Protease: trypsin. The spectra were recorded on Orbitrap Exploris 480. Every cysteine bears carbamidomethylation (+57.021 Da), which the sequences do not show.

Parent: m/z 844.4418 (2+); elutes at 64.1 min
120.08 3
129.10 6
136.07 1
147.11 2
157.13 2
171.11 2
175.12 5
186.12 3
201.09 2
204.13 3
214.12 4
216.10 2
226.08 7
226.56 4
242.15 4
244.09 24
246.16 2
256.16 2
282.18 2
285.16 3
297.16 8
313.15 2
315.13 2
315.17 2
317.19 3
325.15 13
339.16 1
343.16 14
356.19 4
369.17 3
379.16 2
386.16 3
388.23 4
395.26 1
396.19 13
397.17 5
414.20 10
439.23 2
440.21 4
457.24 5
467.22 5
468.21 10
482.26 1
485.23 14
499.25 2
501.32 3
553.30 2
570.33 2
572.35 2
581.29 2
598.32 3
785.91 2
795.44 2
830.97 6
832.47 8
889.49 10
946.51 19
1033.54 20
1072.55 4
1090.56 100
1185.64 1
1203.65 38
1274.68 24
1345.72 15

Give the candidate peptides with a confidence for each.
ENVAAIGSGGPYALAAAR (99%)

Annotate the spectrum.
1090.56 = y12, 1203.65 = y13, 244.09 = b2, 1274.68 = y14, 1033.54 = y11, 946.51 = y10, 1345.72 = y15, 343.16 = b3, 485.23 = b5, 396.19 = b4-H2O, 325.15 = b3-H2O, 889.49 = y9, 414.20 = b4, 468.21 = b5-NH3, 832.47 = y8, 226.08 = b2-H2O, 175.12 = y1, 457.24 = a5, 467.22 = b5-H2O, 397.17 = b4-NH3, 388.23 = y4, 356.19 = internal NVAA, 214.12 = internal NV, 242.15 = internal VAA, 1072.55 = y12-H2O, 285.16 = internal NVA, 317.19 = y3, 186.12 = internal NV-CO, 598.32 = b6, 501.32 = y5, 171.11 = internal VA, 581.29 = b6-NH3, 246.16 = y2, 572.35 = y6, 570.33 = a6, 315.17 = a3, 256.16 = internal AAI, 216.10 = a2, 136.07 = imm(Y), 1185.64 = y13-H2O

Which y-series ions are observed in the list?
y1, y2, y3, y4, y5, y6, y8, y9, y10, y11, y12, y13, y14 and y15.

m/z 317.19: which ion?
m/z 317.19 = y3; the last 3 residues (AAR), charge 1+.

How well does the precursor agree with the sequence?
Error in ppm: +0.1 (calculated m/z 844.4417).